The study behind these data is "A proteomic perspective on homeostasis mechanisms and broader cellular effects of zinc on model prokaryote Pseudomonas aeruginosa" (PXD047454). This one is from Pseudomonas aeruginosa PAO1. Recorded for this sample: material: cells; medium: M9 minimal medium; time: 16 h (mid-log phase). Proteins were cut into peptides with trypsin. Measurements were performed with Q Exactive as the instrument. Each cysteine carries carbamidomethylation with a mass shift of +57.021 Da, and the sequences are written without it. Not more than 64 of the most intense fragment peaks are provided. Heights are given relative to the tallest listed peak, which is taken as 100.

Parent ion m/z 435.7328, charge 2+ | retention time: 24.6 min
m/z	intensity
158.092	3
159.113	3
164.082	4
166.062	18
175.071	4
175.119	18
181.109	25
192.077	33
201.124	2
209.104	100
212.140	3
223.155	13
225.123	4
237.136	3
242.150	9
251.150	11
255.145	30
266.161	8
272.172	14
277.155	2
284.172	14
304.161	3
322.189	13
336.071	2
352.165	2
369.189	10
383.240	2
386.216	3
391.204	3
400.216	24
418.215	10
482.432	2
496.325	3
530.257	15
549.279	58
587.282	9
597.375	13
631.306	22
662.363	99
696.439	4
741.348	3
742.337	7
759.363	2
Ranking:
  AHLYNPR: 0.99
Chemical formula: C39H59N13O10
Marked peaks:
158.092	3	y1-NH3
159.113	3	none
164.082	4	none
166.062	18	none
175.071	4	none
175.119	18	y1
181.109	25	a2
192.077	33	none
201.124	2	none
209.104	100	b2
212.140	3	none
223.155	13	internal HL-CO
225.123	4	none
237.136	3	none
242.150	9	none
251.150	11	internal HL
255.145	30	y2-NH3
266.161	8	none
272.172	14	y2
277.155	2	internal LY
284.172	14	none
304.161	3	none
322.189	13	b3
336.071	2	none
352.165	2	none
369.189	10	y3-NH3
383.240	2	none
386.216	3	y3
391.204	3	none
400.216	24	y6^2+
418.215	10	none
482.432	2	none
496.325	3	none
530.257	15	none
549.279	58	y4
587.282	9	none
597.375	13	none
631.306	22	none
662.363	99	y5
696.439	4	none
741.348	3	none
742.337	7	none
759.363	2	none